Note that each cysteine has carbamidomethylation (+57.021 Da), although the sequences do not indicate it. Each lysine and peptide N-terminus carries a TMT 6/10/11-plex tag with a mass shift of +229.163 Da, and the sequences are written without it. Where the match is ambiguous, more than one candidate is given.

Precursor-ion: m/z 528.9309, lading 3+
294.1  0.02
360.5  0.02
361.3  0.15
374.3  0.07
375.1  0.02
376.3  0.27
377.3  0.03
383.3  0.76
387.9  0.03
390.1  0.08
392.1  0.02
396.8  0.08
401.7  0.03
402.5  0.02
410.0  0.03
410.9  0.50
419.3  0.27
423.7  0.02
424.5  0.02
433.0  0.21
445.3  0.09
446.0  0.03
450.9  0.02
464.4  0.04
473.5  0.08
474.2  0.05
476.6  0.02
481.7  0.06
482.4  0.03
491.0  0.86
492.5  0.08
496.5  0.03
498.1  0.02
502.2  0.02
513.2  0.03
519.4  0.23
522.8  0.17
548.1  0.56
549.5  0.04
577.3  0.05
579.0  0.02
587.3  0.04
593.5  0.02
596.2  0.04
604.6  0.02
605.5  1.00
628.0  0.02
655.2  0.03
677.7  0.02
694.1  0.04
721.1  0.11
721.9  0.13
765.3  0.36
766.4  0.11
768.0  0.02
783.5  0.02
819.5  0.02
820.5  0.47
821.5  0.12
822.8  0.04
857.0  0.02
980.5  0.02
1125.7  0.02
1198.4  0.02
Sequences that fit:
1. SM(+15.99)EQVCGGDK (high, 99%)
Elemental formula: C58[13C]8H111N15[15N]2O23S2; Calculated mass: 1583.7689 Da; Share of listed intensity explained: 78%; Backbone bonds with an ion: 6 of 9; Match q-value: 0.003; Taxon: Homo sapiens; Neutral mass: 1583.771 Da; Order not fixed by the main ion series: S1-M2, E3-Q4, G8-D9
Annotation: b4(2+) at 361.3, y1 at 376.3, y1 isotope at 377.3, y5(2+) at 383.3, b5-18(2+) at 401.7, b5(2+) at 410.9, y6(2+) at 433.0, b2 at 464.4, y2-17 at 474.2, b6-18(2+) at 481.7, b6(2+) or y2 at 491.0, b7(2+) at 519.4, parent-18(3+) at 522.8, y3 or b8(2+) at 548.1, y4-18 at 587.3, b9-18(2+) at 596.2, b9(2+) or y4 at 605.5, b4 at 721.1, y5 at 765.3, y5 isotope at 766.4, b5 at 820.5, b5 isotope at 821.5, b6 at 980.5

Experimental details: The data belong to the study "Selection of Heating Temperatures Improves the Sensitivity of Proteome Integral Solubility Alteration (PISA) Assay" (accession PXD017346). This one is from Homo sapiens. Sample details: material: cell line lysate. The digesting enzyme was trypsin. Fragmentation: CID; instrument: Orbitrap Fusion. Fragment tolerance: 0.5 m/z.